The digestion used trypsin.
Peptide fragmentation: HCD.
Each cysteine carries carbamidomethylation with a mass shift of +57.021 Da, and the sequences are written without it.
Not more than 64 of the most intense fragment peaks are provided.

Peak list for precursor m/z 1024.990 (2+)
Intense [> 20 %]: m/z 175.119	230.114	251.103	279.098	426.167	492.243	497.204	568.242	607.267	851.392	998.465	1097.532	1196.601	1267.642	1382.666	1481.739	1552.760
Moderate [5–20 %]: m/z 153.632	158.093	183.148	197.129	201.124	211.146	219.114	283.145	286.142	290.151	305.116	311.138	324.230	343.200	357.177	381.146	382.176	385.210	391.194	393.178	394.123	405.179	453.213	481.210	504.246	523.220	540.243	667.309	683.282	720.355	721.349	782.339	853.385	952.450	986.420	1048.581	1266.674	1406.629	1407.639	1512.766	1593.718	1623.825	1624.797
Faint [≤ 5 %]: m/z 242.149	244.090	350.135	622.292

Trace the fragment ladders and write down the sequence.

At charge 2+, a precursor m/z of 1024.990 gives a neutral mass of 2047.965 Da.

For the y series, read from the C-terminus and start from water plus a proton (19.018):
y1 175.119: +156.101 = R
y3 391.194: +216.075 = a mass that would fit D + T, or E + S
y4 492.243: +101.049 = T
y5 607.267: +115.024 = D
y6 720.355: +113.088 = L/I
y7 851.392: +131.037 = M
y8 998.465: +147.073 = F
y9 1097.532: +99.067 = V
y10 1196.601: +99.069 = V
y11 1267.642: +71.041 = A
y12 1382.666: +115.024 = D
y13 1481.739: +99.073 = V
y14 1552.760: +71.021 = A
The gap from the last y ion to the whole peptide (MH+) is 496.21, which corresponds to residues left unassigned

Here is the b series, read from the N-terminus and starting from a proton (1.007):
b2 279.098: +278.091 = a mass that would fit D + Y, or F + M, or M + M(+15.99)
b3 426.167: +147.069 = F
b4 497.204: +71.037 = A
b5 568.242: +71.038 = A
b6 667.309: +99.067 = V
b7 782.339: +115.030 = D
b9 952.450: +170.111 = a mass that would fit A + V, or G + L/I

Combined: (278.091 Da)FAAVDAVVFMLDT(216.075 Da)R. These steps give only the mass of each gap. I and L are not distinguished.

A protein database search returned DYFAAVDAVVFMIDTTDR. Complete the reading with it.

DY weighs 278.090, for the gap of 278.091.
TD weighs 216.075, for the gap of 216.075.
The peptide's calculated mass is 2047.956 Da.

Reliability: firm, 99%
Annotated peaks:
y1-NH3: 158.093
y1: 175.119
int. FA: 219.114
int. AAV: 242.149
a2: 251.103
b2: 279.098
int. YF-CO: 283.145
int. AVD: 286.142
int. FAA: 290.151
int. YF: 311.138
int. AAVD: 357.177
int. YFA: 382.176
int. VDAV: 385.210
y3: 391.194
b3: 426.167
int. YFAA: 453.213
y4: 492.243
b4: 497.204
a5: 540.243
b5: 568.242
y5: 607.267
b6: 667.309
y6: 720.355
b7: 782.339
y7: 851.392
b9: 952.450
y8: 998.465
y9: 1097.532
y10: 1196.601
y11: 1267.642
y12: 1382.666
y13: 1481.739
y14: 1552.760
y15: 1623.825